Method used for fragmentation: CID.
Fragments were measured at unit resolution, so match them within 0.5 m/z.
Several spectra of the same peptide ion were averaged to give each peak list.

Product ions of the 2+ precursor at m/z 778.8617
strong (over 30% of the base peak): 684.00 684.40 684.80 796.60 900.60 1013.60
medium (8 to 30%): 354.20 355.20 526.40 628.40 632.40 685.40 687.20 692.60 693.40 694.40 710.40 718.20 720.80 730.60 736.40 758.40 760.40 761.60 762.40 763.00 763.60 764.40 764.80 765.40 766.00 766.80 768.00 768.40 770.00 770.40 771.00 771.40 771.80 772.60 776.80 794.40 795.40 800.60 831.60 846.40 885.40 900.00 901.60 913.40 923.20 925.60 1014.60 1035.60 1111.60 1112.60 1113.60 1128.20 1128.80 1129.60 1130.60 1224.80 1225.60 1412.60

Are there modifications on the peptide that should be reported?
No modifications to list.

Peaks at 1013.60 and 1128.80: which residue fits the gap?
The peaks are 115.20 apart, matching aspartate (D) with residue mass 115.03.

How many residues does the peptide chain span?
14 residues in total.

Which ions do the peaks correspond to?
632.40 y(5), 763.60 y(6) +M, 900.60 y(7) +H, 1013.60 y(8) +L, 1128.80 y(9) +D, 794.40 b(8), 925.60 b(9) +M, 1111.60 b(10) +W, 1224.80 b(11) +I, 684.00 y(12)-H2O 2+, 526.40 b(6)-H2O, 770.00 p-H2O 2+, 764.40 y(6) isotope, 901.60 y(7) isotope, 1014.60 y(8) isotope, 1112.60 b(10) isotope

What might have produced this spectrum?
GDQGADLHMWIGEK (99%)

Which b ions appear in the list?
b8, b9, b10 and b11.